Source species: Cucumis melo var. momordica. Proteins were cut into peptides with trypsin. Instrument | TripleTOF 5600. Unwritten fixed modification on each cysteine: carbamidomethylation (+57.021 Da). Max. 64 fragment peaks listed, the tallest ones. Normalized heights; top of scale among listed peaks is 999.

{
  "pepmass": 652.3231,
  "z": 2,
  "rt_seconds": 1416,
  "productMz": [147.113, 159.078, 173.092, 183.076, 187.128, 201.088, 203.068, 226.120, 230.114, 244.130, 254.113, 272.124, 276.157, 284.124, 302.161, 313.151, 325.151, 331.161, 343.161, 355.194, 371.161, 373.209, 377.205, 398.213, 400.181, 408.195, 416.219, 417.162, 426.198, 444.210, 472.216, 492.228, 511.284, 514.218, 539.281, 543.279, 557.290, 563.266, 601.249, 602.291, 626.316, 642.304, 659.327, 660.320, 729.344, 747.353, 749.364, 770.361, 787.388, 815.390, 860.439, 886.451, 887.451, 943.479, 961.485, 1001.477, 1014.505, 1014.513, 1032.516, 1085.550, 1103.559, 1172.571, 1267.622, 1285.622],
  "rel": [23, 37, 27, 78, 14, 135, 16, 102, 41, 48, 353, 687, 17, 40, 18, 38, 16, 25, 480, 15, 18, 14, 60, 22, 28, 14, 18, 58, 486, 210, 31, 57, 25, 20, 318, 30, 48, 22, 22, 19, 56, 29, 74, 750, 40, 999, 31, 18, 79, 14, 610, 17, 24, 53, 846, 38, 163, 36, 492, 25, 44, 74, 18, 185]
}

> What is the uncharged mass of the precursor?
M = (m/z − 1.00728) × 2 = 1302.632 Da.

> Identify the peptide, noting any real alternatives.
1. (ac)-ASAATLSPADTEK - 99%

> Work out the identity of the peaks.
147.113 = y1, 159.078 = internal SA, 173.092 = a2, 183.076 = b2-H2O, 201.088 = b2, 230.114 = internal SAA, 244.130 = a3, 254.113 = b3-H2O, 272.124 = b3, 276.157 = y2, 284.124 = internal PAD, 325.151 = b4-H2O, 331.161 = internal SAAT, 343.161 = b4, 373.209 = internal ATLS, 377.205 = y3, 417.162 = internal ADTE, 426.198 = b5-H2O, 444.210 = b5, 492.228 = y4, 514.218 = internal PADTE, 539.281 = b6-H2O, 543.279 = y11-H2O 2+, 557.290 = b6, 563.266 = y5, 626.316 = b7-H2O, 642.304 = y6-H2O, 660.320 = y6, 729.344 = y7-H2O, 747.353 = y7, 860.439 = y8, 943.479 = y9-H2O, 961.485 = y9, 1014.513 = y10-H2O, 1032.516 = y10, 1085.550 = y11-H2O, 1103.559 = y11, 1172.571 = y12-H2O